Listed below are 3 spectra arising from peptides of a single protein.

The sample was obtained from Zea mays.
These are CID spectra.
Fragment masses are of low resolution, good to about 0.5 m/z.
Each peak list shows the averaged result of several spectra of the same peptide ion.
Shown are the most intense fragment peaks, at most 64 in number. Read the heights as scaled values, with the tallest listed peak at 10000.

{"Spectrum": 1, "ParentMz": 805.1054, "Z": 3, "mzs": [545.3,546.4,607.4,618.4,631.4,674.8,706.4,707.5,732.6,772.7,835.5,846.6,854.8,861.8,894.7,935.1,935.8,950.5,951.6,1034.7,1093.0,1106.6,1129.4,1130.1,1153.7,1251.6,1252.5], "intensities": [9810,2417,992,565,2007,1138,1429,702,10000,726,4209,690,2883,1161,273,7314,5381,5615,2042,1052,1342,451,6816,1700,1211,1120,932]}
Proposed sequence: (tmt)-EADFIK(tmt)VSDDEVAFLTR (99%)
Fragment matches:
b9++ 732.6
b3 545.3
y14++ 935.1
y8 950.5
y7 835.5
b11++ 854.8
b3 13C 546.4
y8 13C 951.6
b7++ 631.4
y6 706.4
y13++ 861.8
b8++ 674.8
y11 1251.6
y5 607.4
y11 13C 1252.5
y6 13C 707.5

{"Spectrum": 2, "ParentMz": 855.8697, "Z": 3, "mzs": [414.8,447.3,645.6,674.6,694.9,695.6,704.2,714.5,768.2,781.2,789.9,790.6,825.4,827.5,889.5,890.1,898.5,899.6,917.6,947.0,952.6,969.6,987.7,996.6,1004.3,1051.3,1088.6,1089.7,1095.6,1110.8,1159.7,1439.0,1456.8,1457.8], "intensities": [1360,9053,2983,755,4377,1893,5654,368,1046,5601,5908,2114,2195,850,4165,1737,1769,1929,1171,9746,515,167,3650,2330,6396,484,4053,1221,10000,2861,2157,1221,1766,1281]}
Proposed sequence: (tmt)-K(tmt)GAIPALPTVATAQDLIAK(tmt) (99%)
Fragment matches:
b18++ 1095.6
b15++ 947.0
y2 447.3
b12++ 789.9
b10++ 704.2
b12-H2O++ 781.2
b10-H2O++ 694.9
b14++ 889.5
y8 1088.6
y7 987.7
b9-H2O++ 645.6
b6 996.6
b13++ 825.4
y9 1159.7
y6-NH3 899.6
y6-H2O 898.5
y12 1456.8
b4++ 414.8
y12 13C 1457.8
y8 13C 1089.7
y17-H2O++ 952.6
b17-H2O++ 1051.3
y7-H2O 969.6

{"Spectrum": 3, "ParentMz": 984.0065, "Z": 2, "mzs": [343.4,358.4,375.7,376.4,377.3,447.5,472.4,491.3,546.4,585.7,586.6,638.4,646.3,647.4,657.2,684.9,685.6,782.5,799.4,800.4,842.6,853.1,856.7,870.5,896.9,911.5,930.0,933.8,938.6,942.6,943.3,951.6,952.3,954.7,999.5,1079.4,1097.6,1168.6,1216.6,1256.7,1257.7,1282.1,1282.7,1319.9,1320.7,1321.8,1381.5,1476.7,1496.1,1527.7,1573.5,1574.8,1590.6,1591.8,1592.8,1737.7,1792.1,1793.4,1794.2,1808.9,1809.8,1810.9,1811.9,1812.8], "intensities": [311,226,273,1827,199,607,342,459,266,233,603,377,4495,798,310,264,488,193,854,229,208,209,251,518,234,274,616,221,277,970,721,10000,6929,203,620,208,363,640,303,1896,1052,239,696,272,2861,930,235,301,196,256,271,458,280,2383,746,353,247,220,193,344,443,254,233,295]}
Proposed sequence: (tmt)-QNNVNAEGC(cam)LFDK(tmt) (99%)
Fragment matches:
y6-NH3 951.6
b12 1591.8
y1 376.4
b5 799.4
y9 1282.7
y8 1168.6
b7 999.5
b6 870.5
y2 491.3
b12-NH3 1574.8
y3 638.4
y7 1097.6
b2 472.4
b9 1216.6
b11 1476.7
y5 911.5
b5 13C 800.4
a6 842.6
y1 13C 377.3
b5-NH3 782.5

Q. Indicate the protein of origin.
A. Fructokinase-2 (FRK2, Q6XZ78).

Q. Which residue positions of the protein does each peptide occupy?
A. QNNVNAEGCLFDK (87-99), EADFIKVSDDEVAFLTR (203-219), KGAIPALPTVATAQDLIAK (315-333).

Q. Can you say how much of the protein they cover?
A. A total of 49 of 335 residues (15%).